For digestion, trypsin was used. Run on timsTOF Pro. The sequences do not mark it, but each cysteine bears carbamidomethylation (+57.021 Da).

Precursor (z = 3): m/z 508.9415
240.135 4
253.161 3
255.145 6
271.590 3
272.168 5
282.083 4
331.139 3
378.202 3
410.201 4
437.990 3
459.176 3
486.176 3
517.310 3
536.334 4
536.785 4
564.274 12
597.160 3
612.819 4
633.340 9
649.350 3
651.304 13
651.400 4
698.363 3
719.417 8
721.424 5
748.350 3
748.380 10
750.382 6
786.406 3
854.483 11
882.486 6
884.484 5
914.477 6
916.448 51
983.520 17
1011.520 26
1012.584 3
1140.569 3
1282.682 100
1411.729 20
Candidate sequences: {"LEPLRPAPSYEPR": 0.99}
Modified residues: none | Calculated monoisotopic mass: 1523.8096 Da | Precursor mass error: -4.6 ppm | Intensity explained: 58% | Bond coverage: 9 of 12 | Measured neutral mass: 1523.803 Da | Order not fixed by the main ion series: P3-L4, Y10-E11, P12-R13
Ions assigned: y2 (272.168), y4 (564.274), y5 (651.304), y6 (748.350), y7^2+ (410.201), y8 (916.448), y9^2+ (536.785), y11 (1282.682), y12 (1411.729), y2-NH3 (255.145), y11-NH3^2+ (633.340)